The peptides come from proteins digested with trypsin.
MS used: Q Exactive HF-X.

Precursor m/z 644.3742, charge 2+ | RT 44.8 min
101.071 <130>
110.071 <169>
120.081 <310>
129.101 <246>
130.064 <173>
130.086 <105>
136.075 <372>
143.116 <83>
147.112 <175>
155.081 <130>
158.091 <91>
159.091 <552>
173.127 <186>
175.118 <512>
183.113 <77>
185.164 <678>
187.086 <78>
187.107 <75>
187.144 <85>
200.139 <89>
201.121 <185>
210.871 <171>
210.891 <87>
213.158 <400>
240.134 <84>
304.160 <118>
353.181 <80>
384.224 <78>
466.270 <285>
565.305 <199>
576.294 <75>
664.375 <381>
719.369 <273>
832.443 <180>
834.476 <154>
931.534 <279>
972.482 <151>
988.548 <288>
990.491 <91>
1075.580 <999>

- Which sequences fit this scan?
  - VLSGPGLVNLYR, probability 99%

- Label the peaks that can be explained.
  imm. Y (136.075), internal GP (155.081), y1-NH3 (158.091), internal LS-CO (173.127), y1 (175.118), internal LS-H2O (183.113), a2 (185.164), internal LS (201.121), b2 (213.158), y8^2 (466.270), y4 (565.305), y5 (664.375), y7 (834.476), y8 (931.534), y9 (988.548), y10 (1075.580)

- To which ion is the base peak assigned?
  mz=1075.580; ion=y10; description=the last 10 residues (SGPGLVNLYR), charge 1+

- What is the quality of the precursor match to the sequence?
  Error in ppm: -0.6 (calculated m/z 644.3746).

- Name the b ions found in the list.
  b2.